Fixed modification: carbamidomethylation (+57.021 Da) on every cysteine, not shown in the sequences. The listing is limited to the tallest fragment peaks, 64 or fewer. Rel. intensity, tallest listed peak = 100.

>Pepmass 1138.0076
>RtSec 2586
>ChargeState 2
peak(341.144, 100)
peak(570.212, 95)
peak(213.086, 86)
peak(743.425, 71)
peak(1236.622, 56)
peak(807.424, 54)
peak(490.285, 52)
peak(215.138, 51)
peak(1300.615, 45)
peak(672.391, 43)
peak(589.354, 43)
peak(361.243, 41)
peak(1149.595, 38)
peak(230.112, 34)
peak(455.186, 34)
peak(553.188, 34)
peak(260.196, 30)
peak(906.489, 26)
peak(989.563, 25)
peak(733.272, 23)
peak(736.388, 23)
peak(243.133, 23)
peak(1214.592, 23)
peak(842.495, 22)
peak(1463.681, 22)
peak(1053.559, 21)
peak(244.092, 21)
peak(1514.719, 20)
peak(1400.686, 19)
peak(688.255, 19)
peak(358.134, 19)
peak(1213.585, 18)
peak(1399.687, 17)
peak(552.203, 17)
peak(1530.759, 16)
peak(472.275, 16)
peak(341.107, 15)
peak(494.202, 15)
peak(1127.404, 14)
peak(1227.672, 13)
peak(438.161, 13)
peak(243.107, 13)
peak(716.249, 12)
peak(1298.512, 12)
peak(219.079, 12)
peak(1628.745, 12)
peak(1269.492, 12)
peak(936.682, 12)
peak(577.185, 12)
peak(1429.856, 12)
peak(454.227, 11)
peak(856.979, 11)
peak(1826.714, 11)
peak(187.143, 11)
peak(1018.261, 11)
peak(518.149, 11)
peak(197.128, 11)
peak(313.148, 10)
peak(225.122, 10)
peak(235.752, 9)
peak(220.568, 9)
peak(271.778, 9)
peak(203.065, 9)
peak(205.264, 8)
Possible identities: {"ELPDQNDYSCFVAM(ox)VETLK": "99%"}
Modifications: oxidation on M14
Calculated monoisotopic mass: 2274.0184 Da
Error: -7.8 ppm
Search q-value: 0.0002
Protein match: Type III restriction enzyme, res subunit (Fjoh_2849, A5FG06)
Location: 102-120
Organism: Flavobacterium johnsoniae
Measured neutral mass: 2274.001 Da
Peak assignments: a2+ at 215.138 | b2-H2O+ at 225.122 | b2+ at 243.133 | y2+ at 260.196 | int. PDQ at 341.144 | int. DQN at 358.134 | y3+ at 361.243 | int. LPDQ at 454.227 | int. PDQN at 455.186 | y4-H2O+ at 472.275 | y4+ at 490.285 | int. SCFV at 494.202 | int. PDQND at 570.212 | y5+ at 589.354 | y6-CH4SO+ at 672.391 | int. PDQNDY at 733.272 | y6+ at 736.388 | y7-CH4SO+ at 743.425 | y7+ at 807.424 | y8-CH4SO+ at 842.495 | y8+ at 906.489 | y9-CH4SO+ at 989.563 | y9+ at 1053.559 | y10-CH4SO+ at 1149.595 | y10+ at 1213.585 | y10+ isotope at 1214.592 | y11-CH4SO+ at 1236.622 | y11+ at 1300.615 | y12-CH4SO+ at 1399.687 | y12-CH4SO+ isotope at 1400.686 | y12+ at 1463.681 | y13-CH4SO+ at 1514.719 | y14-CH4SO+ at 1628.745

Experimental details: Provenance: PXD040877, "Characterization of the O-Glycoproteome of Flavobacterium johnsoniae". The sample originates from Flavobacterium johnsoniae UW101. Conditions of this sample: strain: UW101; material: soluble fraction; extract: SDS-PAGE gel bands, trypsin digest. Peptides were produced with trypsin as the protease. Note that the instrument was Orbitrap Fusion Lumos.